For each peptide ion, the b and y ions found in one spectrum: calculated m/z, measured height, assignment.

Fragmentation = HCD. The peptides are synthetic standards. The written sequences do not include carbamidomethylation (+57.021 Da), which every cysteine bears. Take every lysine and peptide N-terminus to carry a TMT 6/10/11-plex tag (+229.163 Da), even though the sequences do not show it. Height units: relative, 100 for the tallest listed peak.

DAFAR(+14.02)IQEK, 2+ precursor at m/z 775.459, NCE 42
345.197/100.0 <b1>
376.276/67.0 <y1>
402.732/4.0 <b5^2>
416.234/77.0 <b2>
458.793/4.0 <y5^2>
494.311/2.0 <y6^2>
505.318/32.0 <y2>
563.303/77.0 <b3>
567.845/2.0 <y7^2>
603.364/78.0 <y8^2>
633.377/59.0 <y3>
634.340/52.0 <b4>
746.461/37.0 <y4>
804.457/6.0 <b5>
987.615/2.0 <y6>
1045.599/4.0 <b7>
1134.683/3.0 <y7>
1174.642/10.0 <b8>
1205.720/12.0 <y8>

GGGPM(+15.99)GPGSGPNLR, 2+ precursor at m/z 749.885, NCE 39
175.119/100.0 <y1>
287.192/44.0 <b1>
288.203/24.0 <y2>
344.213/50.0 <b2>
401.235/87.0 <b3>
402.246/13.0 <y3>
498.287/14.0 <b4>
499.299/26.0 <y4>
556.320/65.0 <y5>
643.352/19.0 <y6>
645.323/24.0 <b5>
700.374/14.0 <y7>
702.344/27.0 <b6>
797.426/51.0 <y8>
854.448/72.0 <y9>
856.418/10.0 <b8>
943.451/11.0 <b9>
1000.472/11.0 <b10>

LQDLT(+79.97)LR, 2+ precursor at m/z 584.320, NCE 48
175.119/100.0 <y1>
288.203/32.0 <y2>
343.254/66.0 <b1>
471.313/28.0 <b2>
586.340/99.0 <b3>
699.424/13.0 <b4>

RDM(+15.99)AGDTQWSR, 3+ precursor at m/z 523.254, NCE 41
175.119/80.3 <y1>
193.639/18.4 <b1^2>
251.153/84.2 <b2^2>
262.151/32.9 <y2>
324.670/5.3 <b3^2>
339.172/1.3 <y5^2>
386.271/3.9 <b1>
388.700/2.6 <b5^2>
446.213/27.6 <b6^2>
448.230/63.1 <y3>
496.737/6.6 <b7^2>
501.298/7.9 <b2>
560.766/14.5 <b8^2>
576.289/46.0 <y4>
653.806/1.3 <b9^2>
677.337/100.0 <y5>
792.363/21.1 <y6>
849.385/36.8 <y7>
891.419/2.6 <b6>
920.422/30.3 <y8>
992.467/1.3 <b7>
1120.525/2.6 <b8>